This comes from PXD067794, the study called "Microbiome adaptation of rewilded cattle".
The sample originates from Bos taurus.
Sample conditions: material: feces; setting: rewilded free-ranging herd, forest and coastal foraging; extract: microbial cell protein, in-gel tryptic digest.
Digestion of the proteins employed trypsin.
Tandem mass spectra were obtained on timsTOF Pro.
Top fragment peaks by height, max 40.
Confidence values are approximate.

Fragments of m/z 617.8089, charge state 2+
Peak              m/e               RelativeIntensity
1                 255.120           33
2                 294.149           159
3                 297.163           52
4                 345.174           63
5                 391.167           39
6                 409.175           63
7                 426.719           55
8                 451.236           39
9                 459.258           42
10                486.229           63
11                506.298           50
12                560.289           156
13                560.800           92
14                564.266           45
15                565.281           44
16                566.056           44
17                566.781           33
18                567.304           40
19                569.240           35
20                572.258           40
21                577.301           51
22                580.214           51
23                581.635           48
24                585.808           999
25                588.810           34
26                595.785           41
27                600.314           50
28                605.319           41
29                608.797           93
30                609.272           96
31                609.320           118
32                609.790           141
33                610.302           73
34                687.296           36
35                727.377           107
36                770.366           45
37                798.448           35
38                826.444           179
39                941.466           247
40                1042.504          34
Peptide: N[Deamidated]VRDQLVDM[Oxidation]K, probability 0.98
Chemical formula: C50H87N15O19S | Monoisotopic mass: 1233.6023 Da | Error: +0.7 ppm | Cleavages seen: 5 of 9 | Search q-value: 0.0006 | Protein match: Fibrinogen alpha chain (FGA, P02672) | Protein positions: 161-170 | Stretches of unproven order: V2-D4, Q5-L6, M9-K10
Fragment matches: 294.149 = y2, 409.175 = y3, 560.289 = y9++, 486.229 = b4, 727.377 = b6, 826.444 = b7, 941.466 = b8, 345.174 = y3-CH4SO, 391.167 = y3-H2O, 798.448 = a7, 585.808 = precursor-CH4SO++, 608.797 = precursor-H2O++